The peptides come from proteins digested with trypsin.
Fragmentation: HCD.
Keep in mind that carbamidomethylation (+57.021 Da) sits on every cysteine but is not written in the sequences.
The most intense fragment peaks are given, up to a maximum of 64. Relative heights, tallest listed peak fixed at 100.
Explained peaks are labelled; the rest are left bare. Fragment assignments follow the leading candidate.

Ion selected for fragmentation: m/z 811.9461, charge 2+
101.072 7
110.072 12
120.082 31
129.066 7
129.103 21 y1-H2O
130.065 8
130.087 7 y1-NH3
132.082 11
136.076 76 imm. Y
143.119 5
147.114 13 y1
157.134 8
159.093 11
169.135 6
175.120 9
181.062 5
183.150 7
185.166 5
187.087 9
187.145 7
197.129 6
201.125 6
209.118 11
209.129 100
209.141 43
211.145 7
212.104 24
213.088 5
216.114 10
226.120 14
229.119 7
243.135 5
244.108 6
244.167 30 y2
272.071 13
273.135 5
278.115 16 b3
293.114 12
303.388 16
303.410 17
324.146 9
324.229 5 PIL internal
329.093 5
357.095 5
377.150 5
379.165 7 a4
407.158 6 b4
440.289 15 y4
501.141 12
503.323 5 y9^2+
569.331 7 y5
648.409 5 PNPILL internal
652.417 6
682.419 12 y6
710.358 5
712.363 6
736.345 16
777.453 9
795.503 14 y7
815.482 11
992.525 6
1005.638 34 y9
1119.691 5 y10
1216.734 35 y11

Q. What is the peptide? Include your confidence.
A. GGYEPNPILLEPVPK 99%

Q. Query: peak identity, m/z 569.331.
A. The peak at m/z 569.331 is y5: the last 5 residues (EPVPK), charge 1+.